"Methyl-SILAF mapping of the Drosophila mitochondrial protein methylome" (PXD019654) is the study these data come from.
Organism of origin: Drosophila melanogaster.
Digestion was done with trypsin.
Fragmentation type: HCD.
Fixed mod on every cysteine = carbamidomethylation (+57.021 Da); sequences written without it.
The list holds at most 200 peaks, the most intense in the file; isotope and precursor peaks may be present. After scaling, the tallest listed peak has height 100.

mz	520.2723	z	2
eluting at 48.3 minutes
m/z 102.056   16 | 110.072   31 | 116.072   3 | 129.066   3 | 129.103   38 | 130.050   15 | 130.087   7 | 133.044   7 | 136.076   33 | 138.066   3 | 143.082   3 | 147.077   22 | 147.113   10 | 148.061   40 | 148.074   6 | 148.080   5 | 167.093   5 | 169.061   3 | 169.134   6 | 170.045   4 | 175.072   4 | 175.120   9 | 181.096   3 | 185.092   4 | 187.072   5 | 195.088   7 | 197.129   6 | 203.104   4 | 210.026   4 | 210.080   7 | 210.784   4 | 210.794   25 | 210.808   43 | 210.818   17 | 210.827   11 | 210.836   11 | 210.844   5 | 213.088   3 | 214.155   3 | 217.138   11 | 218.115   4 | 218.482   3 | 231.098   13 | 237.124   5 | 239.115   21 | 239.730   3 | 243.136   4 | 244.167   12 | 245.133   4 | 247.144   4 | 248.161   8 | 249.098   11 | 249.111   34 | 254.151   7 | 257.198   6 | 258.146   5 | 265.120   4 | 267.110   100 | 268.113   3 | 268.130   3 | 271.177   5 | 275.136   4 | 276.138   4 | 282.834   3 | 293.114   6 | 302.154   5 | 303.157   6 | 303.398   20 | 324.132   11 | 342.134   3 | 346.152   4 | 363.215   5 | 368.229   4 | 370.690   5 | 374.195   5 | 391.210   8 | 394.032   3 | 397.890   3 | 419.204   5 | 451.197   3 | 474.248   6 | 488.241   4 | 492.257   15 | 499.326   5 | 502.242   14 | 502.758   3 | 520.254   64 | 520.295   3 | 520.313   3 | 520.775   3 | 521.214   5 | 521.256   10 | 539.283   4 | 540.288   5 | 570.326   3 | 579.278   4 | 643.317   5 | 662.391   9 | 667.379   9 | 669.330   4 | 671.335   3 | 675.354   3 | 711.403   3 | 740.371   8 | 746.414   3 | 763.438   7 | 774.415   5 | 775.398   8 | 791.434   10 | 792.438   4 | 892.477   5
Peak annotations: 102.056 = imm. E, 130.050 = y1-H2O, 136.076 = imm. Y, 148.061 = y1, 231.098 = y2-H2O, 249.111 = y2, 257.198 = b2, 368.229 = b3-H2O, 499.326 = b4, 662.391 = b5, 763.438 = a6, 791.434 = b6, 792.438 = b6 M+1, 892.477 = b7
Plausible peptides: {"KKELYETE": "confident"}
PTMs: none | Elemental formula: C46H74N10O17 | Precursor error: +6.4 ppm | Bonds covered: 5 of 7 | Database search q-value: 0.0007 | Source protein: NADH dehydrogenase [ubiquinone] 1 alpha subcomplex assembly factor 3 (NdufAF3, Q9W1H9) | Position in protein: 189-196 | Neutral mass: 1038.530 Da